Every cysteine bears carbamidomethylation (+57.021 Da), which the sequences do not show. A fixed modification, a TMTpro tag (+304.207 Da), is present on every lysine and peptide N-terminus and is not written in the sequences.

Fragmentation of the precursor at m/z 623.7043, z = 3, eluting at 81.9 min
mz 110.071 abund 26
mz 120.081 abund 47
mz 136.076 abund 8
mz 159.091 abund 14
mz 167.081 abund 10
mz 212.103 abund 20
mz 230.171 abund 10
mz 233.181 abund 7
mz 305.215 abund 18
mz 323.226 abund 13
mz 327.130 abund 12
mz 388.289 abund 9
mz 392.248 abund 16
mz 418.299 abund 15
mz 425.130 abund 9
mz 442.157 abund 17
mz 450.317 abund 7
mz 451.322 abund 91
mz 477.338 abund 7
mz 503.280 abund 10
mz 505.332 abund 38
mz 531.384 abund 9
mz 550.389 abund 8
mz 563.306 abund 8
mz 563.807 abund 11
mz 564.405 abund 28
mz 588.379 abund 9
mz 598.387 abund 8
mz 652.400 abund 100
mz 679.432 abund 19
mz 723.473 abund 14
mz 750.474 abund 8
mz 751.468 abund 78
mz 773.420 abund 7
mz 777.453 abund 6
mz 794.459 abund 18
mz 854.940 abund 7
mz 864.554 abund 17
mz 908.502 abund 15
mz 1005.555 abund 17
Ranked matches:
  SIFVLPNDDLK	firm, 99%
PTMs: only the fixed ones | Elemental formula: C74[13C]14H143N15[15N]4O24 | Error: +0.3 ppm | Matched intensity: 74% | Backbone bonds with an ion: 10 of 10 | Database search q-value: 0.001 | Protein match: Nucleosome-remodeling factor subunit BPTF (BPTF, Q12830) | Taxon: Homo sapiens | Neutral mass: 1868.091 Da
Marked peaks:
| m/z | ion |
|---|---|
| 652.400 | b3 |
| 451.322 | y1 |
| 751.468 | b4 |
| 120.081 | imm F |
| 505.332 | b2 |
| 564.405 | y2 |
| 212.103 | int PN |
| 679.432 | y3 |
| 794.459 | y4 |
| 305.215 | intact tag |
| 1005.555 | y6 |
| 864.554 | b5 |
| 442.157 | int PNDD |
| 392.248 | b1 |
| 908.502 | y5 |
| 723.473 | a4 |
| 327.130 | int PND |
| 503.280 | y6^2 |
| 477.338 | a2 |

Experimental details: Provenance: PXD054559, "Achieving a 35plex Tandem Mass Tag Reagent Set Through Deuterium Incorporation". The sample under study is from Homo sapiens. Recorded for this sample: material: cells. Proteins were proteolysed with trypsin. Fragmentation was done with HCD.